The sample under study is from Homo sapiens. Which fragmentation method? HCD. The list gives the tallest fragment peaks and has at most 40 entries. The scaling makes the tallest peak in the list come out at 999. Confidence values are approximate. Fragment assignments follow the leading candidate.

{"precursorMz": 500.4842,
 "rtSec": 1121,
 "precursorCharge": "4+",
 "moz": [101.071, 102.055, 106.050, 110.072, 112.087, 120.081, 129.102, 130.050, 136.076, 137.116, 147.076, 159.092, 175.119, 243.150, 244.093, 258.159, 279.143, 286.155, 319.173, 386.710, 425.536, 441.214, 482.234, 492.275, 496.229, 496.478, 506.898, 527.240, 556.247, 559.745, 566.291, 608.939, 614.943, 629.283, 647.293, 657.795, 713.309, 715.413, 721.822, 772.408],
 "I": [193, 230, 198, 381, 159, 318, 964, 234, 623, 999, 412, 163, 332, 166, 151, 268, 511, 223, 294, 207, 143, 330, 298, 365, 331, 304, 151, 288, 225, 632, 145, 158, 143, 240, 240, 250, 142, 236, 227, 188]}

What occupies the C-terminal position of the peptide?
R = arginine.

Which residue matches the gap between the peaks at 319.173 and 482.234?
The two peaks differ by 163.061; this matches tyrosine (Y), residue mass 163.063.

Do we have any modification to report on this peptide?
The answer is no.

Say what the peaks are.
| m/z | ion |
|---|---|
| 559.75 | b10++ |
| 136.08 | Imm-Y |
| 279.14 | b4++ |
| 175.12 | y1 |
| 496.23 | p-NH3++++ |
| 441.21 | y7++ |
| 120.08 | Imm-F |
| 496.48 | p-NH3++++ 13C |
| 482.23 | y4 |
| 319.17 | y3 |
| 527.24 | y9++ |
| 258.16 | a2 |
| 657.80 | y12++ |
| 629.28 | y11++ |
| 102.06 | Imm-E |
| 721.82 | y13++ |
| 286.16 | b2 |
| 101.07 | Imm-Q |
| 112.09 | Imm-R-NH3 |
| 608.94 | b16+++ |
| 244.09 | DQ internal |
| 425.54 | b11+++ |
| 614.94 | y16+++ |
| 713.31 | y13-NH3++ |

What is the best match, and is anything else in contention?
RERDQGGFGDRNEYGSR
Certainty: firm

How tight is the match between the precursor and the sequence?
Calculation gives m/z 500.4836, hence an error of +1.2 ppm.